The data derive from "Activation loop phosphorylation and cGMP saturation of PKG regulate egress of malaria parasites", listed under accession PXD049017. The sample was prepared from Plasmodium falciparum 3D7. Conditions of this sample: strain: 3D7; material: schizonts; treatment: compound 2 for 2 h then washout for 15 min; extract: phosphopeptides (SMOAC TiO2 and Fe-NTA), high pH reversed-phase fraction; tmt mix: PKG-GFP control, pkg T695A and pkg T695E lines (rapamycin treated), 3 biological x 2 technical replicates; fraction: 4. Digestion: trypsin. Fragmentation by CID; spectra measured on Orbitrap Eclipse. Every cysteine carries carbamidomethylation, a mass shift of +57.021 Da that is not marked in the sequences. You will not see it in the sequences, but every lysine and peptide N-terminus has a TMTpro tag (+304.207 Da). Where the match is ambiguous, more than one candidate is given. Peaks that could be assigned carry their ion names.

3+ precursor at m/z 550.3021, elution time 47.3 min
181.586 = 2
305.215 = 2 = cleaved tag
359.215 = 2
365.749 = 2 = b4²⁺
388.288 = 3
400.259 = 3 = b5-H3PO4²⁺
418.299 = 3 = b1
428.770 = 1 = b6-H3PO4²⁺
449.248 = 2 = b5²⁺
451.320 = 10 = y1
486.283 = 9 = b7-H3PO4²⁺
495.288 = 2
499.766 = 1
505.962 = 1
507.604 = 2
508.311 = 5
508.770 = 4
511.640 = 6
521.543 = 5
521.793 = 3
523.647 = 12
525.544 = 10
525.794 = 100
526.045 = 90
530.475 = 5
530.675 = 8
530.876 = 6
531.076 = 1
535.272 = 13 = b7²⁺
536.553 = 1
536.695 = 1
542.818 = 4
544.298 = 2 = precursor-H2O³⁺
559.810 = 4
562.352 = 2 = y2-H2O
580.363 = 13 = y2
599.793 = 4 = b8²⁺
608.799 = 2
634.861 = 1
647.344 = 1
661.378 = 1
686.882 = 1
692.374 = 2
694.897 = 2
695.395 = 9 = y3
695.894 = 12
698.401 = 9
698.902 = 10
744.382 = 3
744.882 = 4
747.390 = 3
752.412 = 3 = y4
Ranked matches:
1. LVGRS[Phospho]GDEK, 99%
PTMs: phosphorylation on S5 | Precursor mass error: +0.1 ppm | Share of listed intensity explained: 19% | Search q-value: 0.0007 | Source protein: ubiquitinyl hydrolase 1 (PF3D7_1408700, Q8IM09) | Residues: 3228-3236